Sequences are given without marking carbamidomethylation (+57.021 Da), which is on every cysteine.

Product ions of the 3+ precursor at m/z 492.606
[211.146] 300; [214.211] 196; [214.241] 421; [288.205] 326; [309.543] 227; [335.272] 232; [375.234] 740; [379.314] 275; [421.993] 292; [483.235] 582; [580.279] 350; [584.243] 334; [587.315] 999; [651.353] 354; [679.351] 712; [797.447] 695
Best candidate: RPNDPVPIPDK[Lactyl]R
ID confidence: fairly high, 90%
Monoisotopic mass: 1474.7892 Da
Backbone bonds with an ion: 6 of 11
From protein: Sin3 histone deacetylase corepressor complex component SDS3 (SUDS3, Q9H7L9)
Taxon: Homo sapiens
Order not shown by the fragments: R1-D4, P7-I8, P9-D10
Annotation: y(4) (587.315), y(2) (375.234), b(6) (679.351), y(6) (797.447), b(4) (483.235), b(11) 2+ (651.353), b(5) (580.279), internal-PI (211.146)

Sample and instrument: The sample is from Homo sapiens. Cleavage enzyme: trypsin. Peptides were fragmented with HCD and the spectra were recorded on Q Exactive HF.